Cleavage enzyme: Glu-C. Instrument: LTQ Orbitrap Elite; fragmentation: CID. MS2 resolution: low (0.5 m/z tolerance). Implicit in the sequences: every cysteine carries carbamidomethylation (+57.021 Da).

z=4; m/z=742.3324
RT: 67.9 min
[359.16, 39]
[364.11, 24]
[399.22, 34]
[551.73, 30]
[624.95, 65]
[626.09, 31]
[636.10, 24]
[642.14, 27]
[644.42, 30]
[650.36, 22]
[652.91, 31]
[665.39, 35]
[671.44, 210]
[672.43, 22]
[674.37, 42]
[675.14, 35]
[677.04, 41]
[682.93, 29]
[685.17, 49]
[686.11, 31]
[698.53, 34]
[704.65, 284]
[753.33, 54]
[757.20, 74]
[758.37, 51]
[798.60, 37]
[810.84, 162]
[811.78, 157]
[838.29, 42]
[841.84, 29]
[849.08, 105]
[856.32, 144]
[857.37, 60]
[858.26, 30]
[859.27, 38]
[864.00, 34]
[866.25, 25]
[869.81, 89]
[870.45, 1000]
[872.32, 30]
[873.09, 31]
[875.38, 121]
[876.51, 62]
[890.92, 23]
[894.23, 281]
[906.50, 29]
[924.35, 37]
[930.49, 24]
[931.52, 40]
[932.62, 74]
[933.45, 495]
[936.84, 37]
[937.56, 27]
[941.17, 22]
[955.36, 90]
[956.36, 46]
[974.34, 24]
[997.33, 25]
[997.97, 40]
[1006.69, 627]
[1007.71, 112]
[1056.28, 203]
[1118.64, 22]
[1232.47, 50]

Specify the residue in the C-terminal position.
The residue is glutamate (E).

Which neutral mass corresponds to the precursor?
Neutral mass = 4 × (m/z − 1.00728) = 2965.300 Da.

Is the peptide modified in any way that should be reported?
Reportable modification: yes; oxidation on M11.

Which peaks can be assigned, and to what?
- 870.45: y(23)(3+)
- 1006.69: y(17)(2+)
- 704.65: y(18)(3+)
- 894.23: b(18)-H2O(2+) or y(24)(3+)
- 671.44: y(17)(3+)
- 1056.28: y(18)(2+)
- 856.32: b(9)
- 875.38: y(15)(2+)
- 955.36: b(10)
- 757.20: b(8)
- 857.37: b(9) 13C
- 753.33: y(13)(2+)
- 956.36: b(10) 13C
- 838.29: b(9)-H2O
- 359.16: b(4)
- 642.14: b(7)
- 650.36: y(5)

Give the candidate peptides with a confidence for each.
#1 TGEAPADDVVM(+15.99)DEDASVSQVQRHHVEE (prob. 99%)

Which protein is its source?
Cell division cycle protein 48 (cdc48, Q9P3A7), residues 732 to 758.

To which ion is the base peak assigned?
m/z 870.45: y(23)(3+), the last 23 residues (PADDVVMDEDASVSQVQRHHVEE), charge 3+.